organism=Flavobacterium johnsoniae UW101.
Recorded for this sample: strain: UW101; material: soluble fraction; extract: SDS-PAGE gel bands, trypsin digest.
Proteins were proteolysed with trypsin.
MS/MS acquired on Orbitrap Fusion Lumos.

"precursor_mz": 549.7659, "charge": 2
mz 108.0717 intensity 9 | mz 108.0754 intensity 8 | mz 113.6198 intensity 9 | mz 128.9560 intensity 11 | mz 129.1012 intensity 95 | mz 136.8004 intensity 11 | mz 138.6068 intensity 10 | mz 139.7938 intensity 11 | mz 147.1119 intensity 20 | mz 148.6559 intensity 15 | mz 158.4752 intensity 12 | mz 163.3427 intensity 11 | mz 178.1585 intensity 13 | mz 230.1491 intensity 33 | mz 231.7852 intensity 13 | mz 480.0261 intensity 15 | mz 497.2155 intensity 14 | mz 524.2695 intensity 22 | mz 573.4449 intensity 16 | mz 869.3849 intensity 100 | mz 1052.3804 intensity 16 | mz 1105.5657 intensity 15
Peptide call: TKTEDFTEK (prob. 90%)
Chemical formula: C47H75N11O19
Matched intensity: 56%
Bond coverage: 3 of 8
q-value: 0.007
From protein: Serine O-acetyltransferase (Fjoh_2505, A5FGY4)
Location: 25-33
Observed mass: 1097.517 Da
Order taken from the database: T1-K2, T3-D5, F6-E8
Matched peaks: 147.1119 -> y1 | 524.2695 -> y4 | 869.3849 -> y7 | 230.1491 -> b2 | 129.1012 -> y1-H2O